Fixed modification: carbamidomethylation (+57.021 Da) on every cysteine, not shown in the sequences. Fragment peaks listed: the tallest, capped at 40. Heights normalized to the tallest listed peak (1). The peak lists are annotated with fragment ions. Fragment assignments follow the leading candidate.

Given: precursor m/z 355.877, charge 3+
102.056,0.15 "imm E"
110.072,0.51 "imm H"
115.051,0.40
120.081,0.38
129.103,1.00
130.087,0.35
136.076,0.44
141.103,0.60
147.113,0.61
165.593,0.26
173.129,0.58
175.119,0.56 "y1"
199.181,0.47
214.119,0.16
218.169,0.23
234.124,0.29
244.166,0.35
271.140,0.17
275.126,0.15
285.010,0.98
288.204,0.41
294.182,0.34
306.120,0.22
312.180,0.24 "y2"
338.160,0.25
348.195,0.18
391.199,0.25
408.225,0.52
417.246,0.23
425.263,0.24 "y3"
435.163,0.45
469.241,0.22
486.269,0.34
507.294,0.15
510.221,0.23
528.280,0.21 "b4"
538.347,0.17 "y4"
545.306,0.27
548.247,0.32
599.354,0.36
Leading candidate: GK[GG]EVIIHR
Match probability: 80%
Observed mass: 1064.609 Da

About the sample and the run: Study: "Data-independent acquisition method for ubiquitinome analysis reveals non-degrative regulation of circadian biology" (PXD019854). The sample originates from Homo sapiens. The study develops a data-independent acquisition workflow for antibody-enriched diGly (ubiquitin remnant) peptides and applies it to TNF signaling and the circadian ubiquitinome in human cell lines. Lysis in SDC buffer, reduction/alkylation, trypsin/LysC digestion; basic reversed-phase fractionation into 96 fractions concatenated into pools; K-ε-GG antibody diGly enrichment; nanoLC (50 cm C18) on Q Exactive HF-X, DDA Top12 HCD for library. Conditions of this sample: strain: U2OS; material: cells; treatment: MG132 (proteasome inhibitor); dose: 10 µM; time: 4 h; medium: DMEM with 10% fetal bovine serum; extract: diGly (K-ε-GG) antibody enrichment; fraction: pool P1. Protein cleavage by trypsin. Fragmentation | HCD.